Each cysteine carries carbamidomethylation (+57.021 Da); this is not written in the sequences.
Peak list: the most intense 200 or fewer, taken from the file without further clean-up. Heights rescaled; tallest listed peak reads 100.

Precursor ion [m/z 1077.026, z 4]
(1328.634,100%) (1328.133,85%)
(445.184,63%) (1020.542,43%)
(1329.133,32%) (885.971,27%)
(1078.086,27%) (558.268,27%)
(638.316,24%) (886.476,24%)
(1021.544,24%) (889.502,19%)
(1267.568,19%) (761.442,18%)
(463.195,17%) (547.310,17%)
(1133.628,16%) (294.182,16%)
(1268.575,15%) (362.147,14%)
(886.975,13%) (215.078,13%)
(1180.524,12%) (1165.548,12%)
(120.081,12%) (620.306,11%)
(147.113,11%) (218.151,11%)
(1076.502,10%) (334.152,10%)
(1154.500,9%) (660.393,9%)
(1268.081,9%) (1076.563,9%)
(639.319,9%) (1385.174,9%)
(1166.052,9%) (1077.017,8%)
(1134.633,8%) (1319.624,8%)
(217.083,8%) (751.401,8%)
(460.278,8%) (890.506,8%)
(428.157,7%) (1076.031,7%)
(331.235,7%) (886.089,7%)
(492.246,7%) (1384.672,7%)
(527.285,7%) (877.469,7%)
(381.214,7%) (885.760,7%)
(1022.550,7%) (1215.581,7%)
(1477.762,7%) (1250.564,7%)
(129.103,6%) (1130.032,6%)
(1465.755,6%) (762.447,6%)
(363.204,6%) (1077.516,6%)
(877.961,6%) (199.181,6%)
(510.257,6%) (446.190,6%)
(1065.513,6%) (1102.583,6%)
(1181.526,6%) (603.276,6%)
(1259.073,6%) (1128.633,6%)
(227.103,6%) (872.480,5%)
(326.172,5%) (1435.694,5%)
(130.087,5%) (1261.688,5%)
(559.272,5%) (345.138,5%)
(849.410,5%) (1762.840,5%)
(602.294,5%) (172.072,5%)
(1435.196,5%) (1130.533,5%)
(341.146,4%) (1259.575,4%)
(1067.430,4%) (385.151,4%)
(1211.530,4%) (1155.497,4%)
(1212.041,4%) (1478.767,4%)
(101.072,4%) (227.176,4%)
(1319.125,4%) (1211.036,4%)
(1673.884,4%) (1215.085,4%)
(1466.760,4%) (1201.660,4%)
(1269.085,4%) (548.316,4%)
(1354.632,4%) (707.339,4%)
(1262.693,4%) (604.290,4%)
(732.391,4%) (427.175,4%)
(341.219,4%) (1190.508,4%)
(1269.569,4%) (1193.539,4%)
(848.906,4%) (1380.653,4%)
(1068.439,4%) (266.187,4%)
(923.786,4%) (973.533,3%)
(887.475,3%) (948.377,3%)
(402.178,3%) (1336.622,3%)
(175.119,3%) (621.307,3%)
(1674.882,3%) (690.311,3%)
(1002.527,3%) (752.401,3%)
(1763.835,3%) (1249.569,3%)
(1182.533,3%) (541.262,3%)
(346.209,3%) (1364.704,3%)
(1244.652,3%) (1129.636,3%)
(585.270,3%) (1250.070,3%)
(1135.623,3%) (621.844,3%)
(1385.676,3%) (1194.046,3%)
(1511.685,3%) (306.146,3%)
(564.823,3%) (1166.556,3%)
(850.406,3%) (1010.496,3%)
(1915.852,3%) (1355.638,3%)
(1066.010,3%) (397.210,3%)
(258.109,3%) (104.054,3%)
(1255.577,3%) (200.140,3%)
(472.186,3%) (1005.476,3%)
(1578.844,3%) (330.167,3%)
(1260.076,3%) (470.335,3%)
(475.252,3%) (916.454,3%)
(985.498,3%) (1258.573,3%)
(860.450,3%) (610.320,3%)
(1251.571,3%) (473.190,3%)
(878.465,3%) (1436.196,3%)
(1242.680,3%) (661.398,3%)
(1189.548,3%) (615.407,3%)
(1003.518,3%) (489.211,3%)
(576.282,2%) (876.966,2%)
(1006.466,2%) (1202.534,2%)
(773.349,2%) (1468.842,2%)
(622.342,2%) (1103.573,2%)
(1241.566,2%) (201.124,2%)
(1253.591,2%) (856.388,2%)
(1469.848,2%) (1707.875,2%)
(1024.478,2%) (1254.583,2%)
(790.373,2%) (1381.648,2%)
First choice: SAFSNLSTSQMLSPAQDSHTNTDLPPVSEQIMQTLSELAK picked at isotope +1 (prob. 90%)
PTMs: none
Molecular formula: C182H295N49O67S2
Calculated monoisotopic mass: 4303.0624 Da
Protein's organism: Homo sapiens
Measured neutral mass: 4304.075 Da (M+1 peak)
Residues whose order the peaks leave open: S1-F3, S4-L6, T8-S13, P14-D23, P26-V27, S28-E29
Peak assignments: 101.072 = imm Q, 104.054 = imm M, 120.081 = imm F, 129.103 = y1-H2O, 130.087 = y1-NH3, 147.113 = y1, 200.140 = y2-H2O, 201.124 = y2-NH3, 218.151 = y2, 294.182 = internal PPV, 306.146 = b3, 326.172 = internal DLP, 330.167 = internal TDL, 331.235 = y3, 381.214 = internal PPVS, 460.278 = y4, 489.211 = b5-H2O, 510.257 = internal PPVSE, 541.262 = internal PVSEQ, 547.310 = y5, 548.316 = y5 iso1, 602.294 = b6-H2O, 603.276 = b6-NH3, 620.306 = b6, 621.307 = b6 iso1, 638.316 = internal PPVSEQ, 639.319 = internal PPVSEQ iso1, 660.393 = y6, 661.398 = y6 iso1, 690.311 = b7-NH3, 707.339 = b7, 761.442 = y7, 762.447 = y7 iso1, 790.373 = b8-H2O, 872.480 = y8-NH3, 876.966 = y16-H2O 2+, 877.469 = y16-H2O 2+ iso1, 885.971 = y16 2+, 886.476 = y16 2+ iso1, 886.975 = y16 2+ iso2, 887.475 = y16 2+ iso3, 889.502 = y8, 890.506 = y8 iso1, 1002.527 = y9-H2O, 1003.518 = y9-NH3, 1020.542 = y9, 1021.544 = y9 iso1, 1022.550 = y9 iso2, 1133.628 = y10, 1134.633 = y10 iso1, 1202.534 = b23-NH3 2+, 1211.036 = b23 2+, 1211.530 = b23 2+ iso1, 1212.041 = b23 2+ iso2, 1244.652 = y11-NH3, 1258.573 = b24-H2O 2+, 1259.073 = b24-NH3 2+, 1259.575 = b24-NH3 2+ iso1, 1260.076 = b24-NH3 2+ iso2, 1261.688 = y11, 1262.693 = y11 iso1, 1336.622 = b13-H2O, 1354.632 = b13, 1355.638 = b13 iso1, 1477.762 = y13, 1478.767 = y13 iso1, 1673.884 = y15, 1674.882 = y15 iso1

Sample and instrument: The analysed material came from Homo sapiens. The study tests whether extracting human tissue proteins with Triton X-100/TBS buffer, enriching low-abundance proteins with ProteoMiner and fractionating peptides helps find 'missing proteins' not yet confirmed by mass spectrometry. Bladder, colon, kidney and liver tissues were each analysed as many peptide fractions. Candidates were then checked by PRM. Sample conditions: material: bladder tissue; method: LC-MS/MS, Q Exactive HF. The digesting enzyme was trypsin. How were the ions fragmented? By HCD.